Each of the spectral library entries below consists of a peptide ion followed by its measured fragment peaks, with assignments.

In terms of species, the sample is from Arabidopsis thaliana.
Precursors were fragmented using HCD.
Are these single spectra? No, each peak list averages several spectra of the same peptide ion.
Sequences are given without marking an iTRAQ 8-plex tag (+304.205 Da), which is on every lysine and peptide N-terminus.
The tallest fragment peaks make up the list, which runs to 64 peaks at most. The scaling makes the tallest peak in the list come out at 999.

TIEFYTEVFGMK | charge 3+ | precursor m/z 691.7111
102.055 177 Imm-E
109.492 82
109.500 176
109.514 66
129.102 79
130.064 98
130.086 67
136.075 684 Imm-Y
139.086 62
140.912 134
141.093 106
143.100 113
145.108 177
147.109 80
149.116 57
159.091 456
183.110 42
184.047 154
187.085 38
201.124 64
201.184 519
203.102 54
203.183 249
205.190 159
215.121 72
219.147 65
219.194 298
221.194 142
223.199 89
230.081 77
231.099 135
247.106 134
274.117 49
276.063 103
305.209 122 intact tag
362.229 67
388.248 181
394.176 104
406.257 253 b1
433.268 248
451.314 533 y1
501.330 90 b2-18
519.341 266 b2
534.317 42
562.309 199
564.397 120
582.362 73
620.389 103 a3
630.375 91 b3-18
639.376 250 y3
648.383 999 b3
709.373 83
767.459 140 a4
774.458 54
786.444 136 y4
795.452 530 b4
823.420 431
936.506 136
958.515 104 b5
1041.552 123 b6-18
1042.573 58 b6-18+i
Confidence in the match: firm, 99%

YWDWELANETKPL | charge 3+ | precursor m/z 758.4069
102.054 97 Imm-E
106.694 73
106.727 48
108.263 47
109.467 101
109.484 123
109.501 160
109.517 95
109.600 56
111.398 58
130.065 346
140.942 98
140.965 98
140.990 50
141.017 62
141.093 95
143.100 174
145.109 224
146.857 50
147.111 119
149.116 54
159.091 557 Imm-W
161.111 78
166.882 51
171.057 88
184.013 68
184.083 96
184.119 174
184.155 87
187.088 66
201.184 335
203.184 155
219.195 204
221.195 63
226.082 59
229.154 999 y2
230.161 73 y2+i
250.546 66
250.604 91
250.661 101
302.109 83 internal WD
305.212 162 intact tag
360.776 117
360.872 320
360.968 105
440.277 134 a1
451.318 90
461.296 86
468.273 561 b1
489.601 50
563.858 129
610.330 61
626.357 107 a2
654.352 130 b2
769.378 913 b3
851.640 49
865.737 45
927.450 105 a4
955.456 258 b4
956.446 73 b4+i
1067.098 47
1084.502 358 b5
1378.691 53
1917.409 65
Confidence in the match: firm, 99%